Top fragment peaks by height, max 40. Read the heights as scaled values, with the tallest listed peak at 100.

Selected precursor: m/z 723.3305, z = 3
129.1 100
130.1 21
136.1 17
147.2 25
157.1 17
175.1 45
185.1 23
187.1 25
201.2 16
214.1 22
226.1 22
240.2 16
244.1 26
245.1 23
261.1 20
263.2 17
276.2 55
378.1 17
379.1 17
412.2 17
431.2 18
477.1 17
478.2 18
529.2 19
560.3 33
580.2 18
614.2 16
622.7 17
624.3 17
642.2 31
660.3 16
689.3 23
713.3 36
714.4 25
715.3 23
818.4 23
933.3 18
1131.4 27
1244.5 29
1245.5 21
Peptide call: [+42.0106]-AADDKVAILT[+79.9663]DDEEEQKR
Match confidence: 98%
Chemical formula: C86H143N24O39P | Monoisotopic mass: 2166.9682 Da | Mass error: +0.7 ppm | Backbone bonds with an ion: 8 of 17 | From protein: Major facilitator superfamily domain-containing protein 6 (Mfsd6, Q8CBH5) | Protein's organism: Mus musculus
Interpreted peaks:
y1 175.1
y3 431.2
y4 560.3
y5 689.3
y6 818.4
b2 185.1
b6 642.2
b7 713.3
y9-H3PO4 1131.4
y10-H3PO4 1244.5
y10-H3PO4(2+) 622.7
b6-H2O 624.3
a2 or y1-H2O 157.1
y7 or b16(2+) 933.3
y10-H3PO4 isotope 1245.5

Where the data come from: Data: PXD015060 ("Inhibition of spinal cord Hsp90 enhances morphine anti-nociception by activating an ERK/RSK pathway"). The specimen is from Mus musculus. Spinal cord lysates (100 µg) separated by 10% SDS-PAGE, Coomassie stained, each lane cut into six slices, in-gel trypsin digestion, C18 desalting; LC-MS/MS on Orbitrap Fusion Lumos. Sample details: material: spinal cord lysate; extract: SDS-PAGE gel slice, in-gel trypsin digest. Which instrument? Orbitrap Fusion Lumos. Fragment tolerance: 0.5 m/z.